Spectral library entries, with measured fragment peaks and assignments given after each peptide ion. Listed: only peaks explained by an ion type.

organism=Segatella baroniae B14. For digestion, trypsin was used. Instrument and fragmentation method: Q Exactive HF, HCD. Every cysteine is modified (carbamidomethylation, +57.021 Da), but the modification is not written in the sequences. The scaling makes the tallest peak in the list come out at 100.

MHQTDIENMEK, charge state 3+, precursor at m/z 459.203
```text
- 102.055 (19) imm E,
- 104.053 (12) imm M,
- 129.102 (100) y1-18,
- 130.087 (35) y1-17,
- 147.113 (60) y1,
- 258.145 (19) y2-18,
- 269.107 (48) b2,
- 276.156 (16) y2,
- 330.165 (9) internal TDI,
- 375.132 (10) internal ENM,
- 397.165 (23) b3,
- 407.196 (15) y3,
- 431.191 (12) y7-17^2+,
- 482.197 (12) internal HQTD,
- 498.212 (9) b4,
- 521.239 (29) y4,
- 613.240 (51) b5,
- 632.271 (20) y5-18,
- 650.281 (34) y5
```
Est. probability: 0.99